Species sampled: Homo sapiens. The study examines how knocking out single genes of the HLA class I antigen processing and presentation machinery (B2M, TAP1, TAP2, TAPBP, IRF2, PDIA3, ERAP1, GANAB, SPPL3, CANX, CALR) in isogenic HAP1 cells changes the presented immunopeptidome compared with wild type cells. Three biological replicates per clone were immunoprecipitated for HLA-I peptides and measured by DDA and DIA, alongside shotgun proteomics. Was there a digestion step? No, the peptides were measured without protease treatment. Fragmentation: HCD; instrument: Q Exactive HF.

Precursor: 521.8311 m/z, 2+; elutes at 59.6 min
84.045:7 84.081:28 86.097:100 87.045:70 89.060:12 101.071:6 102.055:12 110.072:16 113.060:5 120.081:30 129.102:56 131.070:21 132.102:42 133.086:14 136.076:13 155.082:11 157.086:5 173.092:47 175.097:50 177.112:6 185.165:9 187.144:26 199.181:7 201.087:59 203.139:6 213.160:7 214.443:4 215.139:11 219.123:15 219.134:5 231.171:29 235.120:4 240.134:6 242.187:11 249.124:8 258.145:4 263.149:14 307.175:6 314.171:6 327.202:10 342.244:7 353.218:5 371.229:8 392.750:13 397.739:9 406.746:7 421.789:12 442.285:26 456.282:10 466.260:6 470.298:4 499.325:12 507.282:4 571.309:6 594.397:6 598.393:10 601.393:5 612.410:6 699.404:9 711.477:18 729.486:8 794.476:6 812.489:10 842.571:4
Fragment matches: {"E-H2O immonium": 84.05, "K-NH3 immonium": 84.08, "L/I immonium": 86.10, "E immonium": 102.06, "y1": 132.10, "a2": 173.09, "b2": 201.09, "y2-H2O": 213.16, "y2": 231.17, "b3": 314.17, "int(ELK-H2O)": 353.22, "int(ELK)": 371.23, "b7-H2O^2+": 397.74, "b7^2+": 406.75, "y7^2+": 421.79, "b8^2+": 456.28, "int(EKIV)": 470.30, "int(LKEK)": 499.33, "b5": 571.31, "y5": 601.39, "b6": 699.40, "y6-H2O": 711.48, "y6": 729.49, "b7-H2O": 794.48, "b7": 812.49, "y7": 842.57}
Sequences that fit:
1. AELKEKIVL - 99%
Modifications: none; Elemental formula: C48H87N11O14; Monoisotopic mass: 1041.6434 Da; Explained intensity: 47%; Cleavages seen: 7 of 8; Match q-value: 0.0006; Order not shown by the fragments: A1-E2